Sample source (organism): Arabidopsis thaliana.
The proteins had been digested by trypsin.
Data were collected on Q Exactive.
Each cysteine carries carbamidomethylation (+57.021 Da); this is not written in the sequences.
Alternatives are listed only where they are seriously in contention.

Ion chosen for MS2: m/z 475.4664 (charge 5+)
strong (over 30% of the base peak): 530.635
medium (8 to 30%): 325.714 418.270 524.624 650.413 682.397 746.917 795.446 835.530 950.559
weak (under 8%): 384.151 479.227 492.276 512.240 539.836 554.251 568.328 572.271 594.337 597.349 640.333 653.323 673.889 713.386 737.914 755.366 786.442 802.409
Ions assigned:
y5: 650.413
y5++: 325.714
y7 +GK: 835.530
y7++: 418.270
y8 +N[Deamidated]: 950.559
y9++ +K: 539.836
y10++ +D: 597.349
y12++ +GI: 682.397
y13++ +E: 746.917
y14++ +P: 795.446
y14+++: 530.635
y15+++ +I: 568.328
b6: 572.271
y12-NH3++: 673.889
y13-H2O++: 737.914
y14-H2O++: 786.442
b4-H2O: 384.151
b7-H2O: 653.323
int. PEGID: 512.240
int. PEGIDK: 640.333
Peptide matches:
1. EGQSIGVIPEGIDKN[Deamidated]GKPHKLR - good, 90%
Molecular formula: C103H173N31O33; Calculated monoisotopic mass: 2372.2812 Da; Error: +6.1 ppm; Cleavages seen: 10 of 21; Order taken from the database: E1-G6, G11-I12, G16-K17, P18-R22